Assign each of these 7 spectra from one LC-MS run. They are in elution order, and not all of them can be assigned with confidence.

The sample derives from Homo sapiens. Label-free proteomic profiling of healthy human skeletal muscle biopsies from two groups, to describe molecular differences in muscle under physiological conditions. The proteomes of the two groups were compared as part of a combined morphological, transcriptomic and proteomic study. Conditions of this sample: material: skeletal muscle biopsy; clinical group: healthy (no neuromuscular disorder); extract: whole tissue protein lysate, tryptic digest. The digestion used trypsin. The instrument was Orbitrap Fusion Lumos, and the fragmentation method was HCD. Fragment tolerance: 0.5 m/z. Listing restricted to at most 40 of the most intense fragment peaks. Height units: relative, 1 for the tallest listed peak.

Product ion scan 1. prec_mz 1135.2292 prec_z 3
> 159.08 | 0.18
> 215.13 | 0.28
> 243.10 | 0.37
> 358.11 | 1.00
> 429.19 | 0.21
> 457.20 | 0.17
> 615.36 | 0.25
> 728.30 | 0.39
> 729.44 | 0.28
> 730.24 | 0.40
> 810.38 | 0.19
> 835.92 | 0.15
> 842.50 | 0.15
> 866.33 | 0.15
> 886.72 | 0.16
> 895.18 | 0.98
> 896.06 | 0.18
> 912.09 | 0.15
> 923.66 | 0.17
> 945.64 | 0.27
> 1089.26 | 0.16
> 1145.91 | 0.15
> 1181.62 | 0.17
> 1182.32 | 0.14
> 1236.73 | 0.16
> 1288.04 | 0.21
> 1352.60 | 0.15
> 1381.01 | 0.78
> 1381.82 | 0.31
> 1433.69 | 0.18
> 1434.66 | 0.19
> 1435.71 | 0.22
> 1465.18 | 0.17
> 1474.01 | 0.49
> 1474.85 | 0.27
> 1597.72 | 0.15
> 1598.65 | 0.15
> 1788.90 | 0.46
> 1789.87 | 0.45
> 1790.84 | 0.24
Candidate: IEDVWGENVALTWTPPKDDGN[+0.9840]AAITGYTIQK
Probability: 0.30
Competing matches: IEDVWGEN[+0.9840]VALTWTPPKDDGNAAITGYTIQK, probability 0.30
The doubt is over which residue is modified.
Measured neutral mass: 3402.666 Da
Ions assigned (best match):
> 159.08 | 0.18 (imm W)
> 215.13 | 0.28 (a_2)
> 243.10 | 0.37 (b_2)
> 358.11 | 1.00 (b_3)
> 429.19 | 0.21 (a_4)
> 457.20 | 0.17 (b_4)
> 615.36 | 0.25 (a_5)
> 728.30 | 0.39 (n/a)
> 729.44 | 0.28 (n/a)
> 730.24 | 0.40 (n/a)
> 810.38 | 0.19 (y_7)
> 835.92 | 0.15 (n/a)
> 842.50 | 0.15 (n/a)
> 866.33 | 0.15 (n/a)
> 886.72 | 0.16 (y_17-H2O++ or y_17-NH3++)
> 895.18 | 0.98 (y_17++)
> 896.06 | 0.18 (n/a)
> 912.09 | 0.15 (n/a)
> 923.66 | 0.17 (y_8)
> 945.64 | 0.27 (n/a)
> 1089.26 | 0.16 (y_20++)
> 1145.91 | 0.15 (y_21++)
> 1181.62 | 0.17 (y_22++)
> 1182.32 | 0.14 (n/a)
> 1236.73 | 0.16 (n/a)
> 1288.04 | 0.21 (y_24++)
> 1352.60 | 0.15 (y_13)
> 1381.01 | 0.78 (y_26++)
> 1381.82 | 0.31 (n/a)
> 1433.69 | 0.18 (n/a)
> 1434.66 | 0.19 (n/a)
> 1435.71 | 0.22 (n/a)
> 1465.18 | 0.17 (y_27-H2O++)
> 1474.01 | 0.49 (y_27++)
> 1474.85 | 0.27 (n/a)
> 1597.72 | 0.15 (b_14-NH3)
> 1598.65 | 0.15 (b_14-NH3 isotope)
> 1788.90 | 0.46 (n/a)
> 1789.87 | 0.45 (n/a)
> 1790.84 | 0.24 (n/a)

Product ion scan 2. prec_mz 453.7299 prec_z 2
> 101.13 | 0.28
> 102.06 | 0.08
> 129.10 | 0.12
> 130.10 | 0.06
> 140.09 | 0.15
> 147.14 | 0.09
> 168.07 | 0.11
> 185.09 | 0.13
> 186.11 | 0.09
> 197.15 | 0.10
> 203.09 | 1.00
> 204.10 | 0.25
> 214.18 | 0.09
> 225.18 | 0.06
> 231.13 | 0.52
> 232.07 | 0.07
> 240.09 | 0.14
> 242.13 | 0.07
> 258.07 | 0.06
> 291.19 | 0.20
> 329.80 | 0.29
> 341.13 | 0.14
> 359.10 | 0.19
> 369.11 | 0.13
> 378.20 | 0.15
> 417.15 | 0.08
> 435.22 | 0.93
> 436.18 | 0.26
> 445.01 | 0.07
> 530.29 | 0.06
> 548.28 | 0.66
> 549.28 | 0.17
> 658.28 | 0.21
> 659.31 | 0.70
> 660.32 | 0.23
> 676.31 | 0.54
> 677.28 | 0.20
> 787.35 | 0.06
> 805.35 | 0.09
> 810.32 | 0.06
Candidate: TEQLGSSGK
Probability: 0.99
Competing matches: none
PTMs: none; Monoisotopic mass: 905.4454 Da; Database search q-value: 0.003; Measured neutral mass: 905.445 Da; Termini: one end was not made by the enzyme; Order not fixed by the main ion series: none
Ions assigned:
> 101.13 | 0.28 (n/a)
> 102.06 | 0.08 (n/a)
> 129.10 | 0.12 (y_1-H2O)
> 130.10 | 0.06 (n/a)
> 140.09 | 0.15 (n/a)
> 147.14 | 0.09 (y_1)
> 168.07 | 0.11 (n/a)
> 185.09 | 0.13 (n/a)
> 186.11 | 0.09 (n/a)
> 197.15 | 0.10 (n/a)
> 203.09 | 1.00 (a_2)
> 204.10 | 0.25 (y_2)
> 214.18 | 0.09 (n/a)
> 225.18 | 0.06 (n/a)
> 231.13 | 0.52 (b_2)
> 232.07 | 0.07 (n/a)
> 240.09 | 0.14 (n/a)
> 242.13 | 0.07 (n/a)
> 258.07 | 0.06 (n/a)
> 291.19 | 0.20 (y_3)
> 329.80 | 0.29 (y_7-H2O++)
> 341.13 | 0.14 (b_3-H2O)
> 359.10 | 0.19 (b_3)
> 369.11 | 0.13 (n/a)
> 378.20 | 0.15 (y_4)
> 417.15 | 0.08 (y_5-H2O)
> 435.22 | 0.93 (y_5)
> 436.18 | 0.26 (y_5 isotope)
> 445.01 | 0.07 (n/a)
> 530.29 | 0.06 (y_6-H2O)
> 548.28 | 0.66 (y_6)
> 549.28 | 0.17 (y_6 isotope)
> 658.28 | 0.21 (n/a)
> 659.31 | 0.70 (y_7-NH3)
> 660.32 | 0.23 (y_7-NH3 isotope)
> 676.31 | 0.54 (y_7)
> 677.28 | 0.20 (y_7 isotope)
> 787.35 | 0.06 (y_8-H2O)
> 805.35 | 0.09 (y_8)
> 810.32 | 0.06 (n/a)

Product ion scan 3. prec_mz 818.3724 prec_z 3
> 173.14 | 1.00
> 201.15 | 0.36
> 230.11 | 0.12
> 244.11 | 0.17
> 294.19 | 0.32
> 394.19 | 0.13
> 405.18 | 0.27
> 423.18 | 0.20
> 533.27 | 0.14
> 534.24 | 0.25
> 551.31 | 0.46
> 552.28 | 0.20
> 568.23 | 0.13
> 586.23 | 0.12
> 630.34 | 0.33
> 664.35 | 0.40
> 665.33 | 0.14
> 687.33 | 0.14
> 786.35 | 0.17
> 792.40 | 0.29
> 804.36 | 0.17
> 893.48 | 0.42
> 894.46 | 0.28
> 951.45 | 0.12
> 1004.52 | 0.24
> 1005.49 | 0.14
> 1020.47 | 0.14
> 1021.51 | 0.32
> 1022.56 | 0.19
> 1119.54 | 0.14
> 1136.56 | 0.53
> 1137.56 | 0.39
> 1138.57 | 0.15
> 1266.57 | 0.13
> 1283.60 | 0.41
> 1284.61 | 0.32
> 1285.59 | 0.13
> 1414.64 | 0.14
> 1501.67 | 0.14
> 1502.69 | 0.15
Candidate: TVEGGSSSVFSMFDQ[+0.9840]TQIQEFK
Probability: 0.60
Competing matches: TVEGGSSSVFSMFDQTQIQEFK as its M+1 isotope, probability 0.20
Either deamidation, or the instrument picked a heavier isotope.
Measured neutral mass: 2452.095 Da
Ions assigned (best match):
> 173.14 | 1.00 (a_2)
> 201.15 | 0.36 (b_2)
> 230.11 | 0.12 (n/a)
> 244.11 | 0.17 (n/a)
> 294.19 | 0.32 (y_2)
> 394.19 | 0.13 (n/a)
> 405.18 | 0.27 (y_3-H2O)
> 423.18 | 0.20 (y_3)
> 533.27 | 0.14 (y_4-H2O)
> 534.24 | 0.25 (y_4-NH3)
> 551.31 | 0.46 (y_4)
> 552.28 | 0.20 (y_4 isotope)
> 568.23 | 0.13 (n/a)
> 586.23 | 0.12 (n/a)
> 630.34 | 0.33 (n/a)
> 664.35 | 0.40 (y_5)
> 665.33 | 0.14 (y_5 isotope)
> 687.33 | 0.14 (b_8-H2O)
> 786.35 | 0.17 (b_9-H2O)
> 792.40 | 0.29 (y_6)
> 804.36 | 0.17 (b_9)
> 893.48 | 0.42 (y_7)
> 894.46 | 0.28 (y_7 isotope)
> 951.45 | 0.12 (b_10)
> 1004.52 | 0.24 (y_8-H2O)
> 1005.49 | 0.14 (n/a)
> 1020.47 | 0.14 (b_11-H2O)
> 1021.51 | 0.32 (n/a)
> 1022.56 | 0.19 (y_8)
> 1119.54 | 0.14 (y_9-H2O)
> 1136.56 | 0.53 (n/a)
> 1137.56 | 0.39 (y_9)
> 1138.57 | 0.15 (y_9 isotope)
> 1266.57 | 0.13 (y_10-H2O)
> 1283.60 | 0.41 (n/a)
> 1284.61 | 0.32 (y_10)
> 1285.59 | 0.13 (y_10 isotope)
> 1414.64 | 0.14 (n/a)
> 1501.67 | 0.14 (n/a)
> 1502.69 | 0.15 (y_12)

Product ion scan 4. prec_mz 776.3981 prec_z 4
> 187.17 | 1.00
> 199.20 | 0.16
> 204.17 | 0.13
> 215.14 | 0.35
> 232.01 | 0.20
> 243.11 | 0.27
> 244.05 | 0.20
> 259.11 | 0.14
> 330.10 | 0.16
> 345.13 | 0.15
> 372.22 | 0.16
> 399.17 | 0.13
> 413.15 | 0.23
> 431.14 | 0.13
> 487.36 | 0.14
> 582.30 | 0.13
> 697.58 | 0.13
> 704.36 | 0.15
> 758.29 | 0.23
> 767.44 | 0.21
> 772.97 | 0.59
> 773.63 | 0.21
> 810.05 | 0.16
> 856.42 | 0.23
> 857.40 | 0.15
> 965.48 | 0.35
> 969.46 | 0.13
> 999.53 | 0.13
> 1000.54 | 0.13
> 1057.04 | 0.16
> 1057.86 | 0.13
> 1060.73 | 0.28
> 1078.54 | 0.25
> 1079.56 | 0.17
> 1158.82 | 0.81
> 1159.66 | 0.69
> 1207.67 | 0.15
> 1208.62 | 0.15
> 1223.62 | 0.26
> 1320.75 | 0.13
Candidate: TIESILEPVAQ[+0.9840]QISHLVIMHEEGEVDGK
Probability: 0.30
Competing matches: TIESILEPVAQQ[+0.9840]ISHLVIMHEEGEVDGK, probability 0.25; TIESILEPVAQQISHLVIMHEEGEVDGK as its M+1 isotope, probability 0.20
Measured neutral mass: 3101.563 Da
Ions assigned (best match):
> 187.17 | 1.00 (a_2)
> 199.20 | 0.16 (n/a)
> 204.17 | 0.13 (y_2)
> 215.14 | 0.35 (b_2)
> 232.01 | 0.20 (n/a)
> 243.11 | 0.27 (n/a)
> 244.05 | 0.20 (n/a)
> 259.11 | 0.14 (n/a)
> 330.10 | 0.16 (n/a)
> 345.13 | 0.15 (n/a)
> 372.22 | 0.16 (n/a)
> 399.17 | 0.13 (n/a)
> 413.15 | 0.23 (b_4-H2O)
> 431.14 | 0.13 (b_4)
> 487.36 | 0.14 (n/a)
> 582.30 | 0.13 (n/a)
> 697.58 | 0.13 (n/a)
> 704.36 | 0.15 (n/a)
> 758.29 | 0.23 (n/a)
> 767.44 | 0.21 (n/a)
> 772.97 | 0.59 (y_21+++)
> 773.63 | 0.21 (n/a)
> 810.05 | 0.16 (n/a)
> 856.42 | 0.23 (n/a)
> 857.40 | 0.15 (n/a)
> 965.48 | 0.35 (n/a)
> 969.46 | 0.13 (n/a)
> 999.53 | 0.13 (y_9)
> 1000.54 | 0.13 (n/a)
> 1057.04 | 0.16 (n/a)
> 1057.86 | 0.13 (n/a)
> 1060.73 | 0.28 (n/a)
> 1078.54 | 0.25 (n/a)
> 1079.56 | 0.17 (n/a)
> 1158.82 | 0.81 (y_21++)
> 1159.66 | 0.69 (n/a)
> 1207.67 | 0.15 (n/a)
> 1208.62 | 0.15 (n/a)
> 1223.62 | 0.26 (y_22++)
> 1320.75 | 0.13 (n/a)

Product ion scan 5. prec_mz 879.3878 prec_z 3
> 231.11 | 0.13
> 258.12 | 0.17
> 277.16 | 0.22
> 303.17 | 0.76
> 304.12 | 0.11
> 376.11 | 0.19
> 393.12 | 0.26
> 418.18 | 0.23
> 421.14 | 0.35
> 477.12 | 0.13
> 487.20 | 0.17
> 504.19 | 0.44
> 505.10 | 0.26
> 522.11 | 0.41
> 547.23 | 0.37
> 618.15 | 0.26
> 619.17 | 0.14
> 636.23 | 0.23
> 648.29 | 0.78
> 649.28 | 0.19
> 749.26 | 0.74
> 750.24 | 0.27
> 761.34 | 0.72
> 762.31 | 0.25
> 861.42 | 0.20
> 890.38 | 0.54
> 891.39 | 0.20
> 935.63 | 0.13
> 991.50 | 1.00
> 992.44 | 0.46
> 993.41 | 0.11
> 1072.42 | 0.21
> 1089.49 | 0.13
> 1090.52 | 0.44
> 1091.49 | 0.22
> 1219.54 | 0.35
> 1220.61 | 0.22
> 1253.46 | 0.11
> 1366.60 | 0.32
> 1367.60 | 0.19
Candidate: C[+57.0215]N[-17.0265]YTNIQETYFEVTELTEDQR
Probability: 0.70
Competing matches: none
Measured neutral mass: 2635.142 Da
Ions assigned:
> 231.11 | 0.13 (n/a)
> 258.12 | 0.17 (b_2)
> 277.16 | 0.22 (n/a)
> 303.17 | 0.76 (y_2)
> 304.12 | 0.11 (n/a)
> 376.11 | 0.19 (n/a)
> 393.12 | 0.26 (a_3)
> 418.18 | 0.23 (y_3)
> 421.14 | 0.35 (b_3)
> 477.12 | 0.13 (n/a)
> 487.20 | 0.17 (n/a)
> 504.19 | 0.44 (b_4-H2O)
> 505.10 | 0.26 (n/a)
> 522.11 | 0.41 (b_4)
> 547.23 | 0.37 (y_4)
> 618.15 | 0.26 (b_5-H2O)
> 619.17 | 0.14 (n/a)
> 636.23 | 0.23 (b_5)
> 648.29 | 0.78 (y_5)
> 649.28 | 0.19 (y_5 isotope)
> 749.26 | 0.74 (b_6)
> 750.24 | 0.27 (b_6 isotope)
> 761.34 | 0.72 (y_6)
> 762.31 | 0.25 (y_6 isotope)
> 861.42 | 0.20 (n/a)
> 890.38 | 0.54 (y_7)
> 891.39 | 0.20 (y_7 isotope)
> 935.63 | 0.13 (y_15-H2O++)
> 991.50 | 1.00 (y_8)
> 992.44 | 0.46 (y_8 isotope)
> 993.41 | 0.11 (n/a)
> 1072.42 | 0.21 (y_9-H2O)
> 1089.49 | 0.13 (b_9-H2O)
> 1090.52 | 0.44 (y_9)
> 1091.49 | 0.22 (y_9 isotope)
> 1219.54 | 0.35 (y_10)
> 1220.61 | 0.22 (y_10 isotope)
> 1253.46 | 0.11 (b_10-NH3)
> 1366.60 | 0.32 (y_11)
> 1367.60 | 0.19 (y_11 isotope)

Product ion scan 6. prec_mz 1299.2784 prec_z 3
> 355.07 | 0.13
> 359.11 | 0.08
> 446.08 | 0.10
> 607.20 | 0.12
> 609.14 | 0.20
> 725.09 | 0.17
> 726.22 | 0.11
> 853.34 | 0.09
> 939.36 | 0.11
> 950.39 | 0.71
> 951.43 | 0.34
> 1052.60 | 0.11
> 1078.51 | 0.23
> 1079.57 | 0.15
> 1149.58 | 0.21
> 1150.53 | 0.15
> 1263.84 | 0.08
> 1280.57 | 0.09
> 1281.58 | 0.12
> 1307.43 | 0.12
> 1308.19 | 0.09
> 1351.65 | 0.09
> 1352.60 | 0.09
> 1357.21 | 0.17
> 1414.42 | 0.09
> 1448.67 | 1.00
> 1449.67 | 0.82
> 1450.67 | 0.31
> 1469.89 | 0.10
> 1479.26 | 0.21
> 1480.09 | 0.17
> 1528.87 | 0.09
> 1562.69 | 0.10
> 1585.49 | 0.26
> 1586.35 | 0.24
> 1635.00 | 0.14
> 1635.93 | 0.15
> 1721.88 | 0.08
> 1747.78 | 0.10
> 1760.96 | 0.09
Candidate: DTC[+57.0215]SYVNVEDVSGAISHLSLGEIPAMAQPFVSSEER as its M+1 isotope
Probability: 0.45
Competing matches: DTC[+57.0215]SYVNVEDVSGAISHLSLGEIPAMAQ[+0.9840]PFVSSEER, probability 0.35
Either deamidation, or the instrument picked a heavier isotope.
Measured neutral mass: 3894.813 Da (M+1 peak)
Ions assigned (best match):
> 355.07 | 0.13 (n/a)
> 359.11 | 0.08 (b_3-H2O)
> 446.08 | 0.10 (b_4-H2O)
> 607.20 | 0.12 (y_5)
> 609.14 | 0.20 (b_5-H2O)
> 725.09 | 0.17 (y_13++)
> 726.22 | 0.11 (n/a)
> 853.34 | 0.09 (y_7)
> 939.36 | 0.11 (b_8)
> 950.39 | 0.71 (y_8)
> 951.43 | 0.34 (y_8 isotope)
> 1052.60 | 0.11 (n/a)
> 1078.51 | 0.23 (y_9)
> 1079.57 | 0.15 (y_9 isotope)
> 1149.58 | 0.21 (y_10)
> 1150.53 | 0.15 (y_10 isotope)
> 1263.84 | 0.08 (n/a)
> 1280.57 | 0.09 (y_11)
> 1281.58 | 0.12 (n/a)
> 1307.43 | 0.12 (y_25++)
> 1308.19 | 0.09 (n/a)
> 1351.65 | 0.09 (y_12)
> 1352.60 | 0.09 (b_12-NH3)
> 1357.21 | 0.17 (n/a)
> 1414.42 | 0.09 (y_27++)
> 1448.67 | 1.00 (y_13)
> 1449.67 | 0.82 (y_13 isotope)
> 1450.67 | 0.31 (n/a)
> 1469.89 | 0.10 (y_28-H2O++)
> 1479.26 | 0.21 (n/a)
> 1480.09 | 0.17 (n/a)
> 1528.87 | 0.09 (n/a)
> 1562.69 | 0.10 (n/a)
> 1585.49 | 0.26 (y_30++)
> 1586.35 | 0.24 (n/a)
> 1635.00 | 0.14 (y_31++)
> 1635.93 | 0.15 (n/a)
> 1721.88 | 0.08 (n/a)
> 1747.78 | 0.10 (y_16)
> 1760.96 | 0.09 (n/a)

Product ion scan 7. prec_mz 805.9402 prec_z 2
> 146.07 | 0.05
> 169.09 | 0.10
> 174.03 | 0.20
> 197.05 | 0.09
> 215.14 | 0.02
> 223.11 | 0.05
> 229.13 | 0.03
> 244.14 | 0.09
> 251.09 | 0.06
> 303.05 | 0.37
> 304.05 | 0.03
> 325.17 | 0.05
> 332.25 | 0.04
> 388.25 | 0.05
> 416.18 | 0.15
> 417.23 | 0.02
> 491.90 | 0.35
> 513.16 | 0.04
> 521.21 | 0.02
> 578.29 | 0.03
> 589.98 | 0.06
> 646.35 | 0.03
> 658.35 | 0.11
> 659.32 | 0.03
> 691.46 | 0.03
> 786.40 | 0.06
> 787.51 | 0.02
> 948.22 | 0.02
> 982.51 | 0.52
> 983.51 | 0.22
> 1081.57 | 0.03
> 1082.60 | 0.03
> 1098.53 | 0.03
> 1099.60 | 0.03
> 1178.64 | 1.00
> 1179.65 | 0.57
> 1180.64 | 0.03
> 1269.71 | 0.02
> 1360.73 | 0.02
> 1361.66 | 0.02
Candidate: HLVEVLYDEVAVPK
Probability: 0.45
Competing matches: none
Measured neutral mass: 1609.866 Da
Ions assigned:
> 146.07 | 0.05 (n/a)
> 169.09 | 0.10 (n/a)
> 174.03 | 0.20 (n/a)
> 197.05 | 0.09 (n/a)
> 215.14 | 0.02 (n/a)
> 223.11 | 0.05 (a_2)
> 229.13 | 0.03 (n/a)
> 244.14 | 0.09 (y_2)
> 251.09 | 0.06 (b_2)
> 303.05 | 0.37 (n/a)
> 304.05 | 0.03 (n/a)
> 325.17 | 0.05 (y_3-H2O)
> 332.25 | 0.04 (b_3-H2O)
> 388.25 | 0.05 (n/a)
> 416.18 | 0.15 (n/a)
> 417.23 | 0.02 (n/a)
> 491.90 | 0.35 (n/a)
> 513.16 | 0.04 (y_5)
> 521.21 | 0.02 (n/a)
> 578.29 | 0.03 (b_5)
> 589.98 | 0.06 (n/a)
> 646.35 | 0.03 (n/a)
> 658.35 | 0.11 (n/a)
> 659.32 | 0.03 (n/a)
> 691.46 | 0.03 (b_6)
> 786.40 | 0.06 (n/a)
> 787.51 | 0.02 (n/a)
> 948.22 | 0.02 (n/a)
> 982.51 | 0.52 (n/a)
> 983.51 | 0.22 (n/a)
> 1081.57 | 0.03 (n/a)
> 1082.60 | 0.03 (n/a)
> 1098.53 | 0.03 (b_9)
> 1099.60 | 0.03 (b_9 isotope)
> 1178.64 | 1.00 (n/a)
> 1179.65 | 0.57 (n/a)
> 1180.64 | 0.03 (n/a)
> 1269.71 | 0.02 (n/a)
> 1360.73 | 0.02 (y_12)
> 1361.66 | 0.02 (y_12 isotope)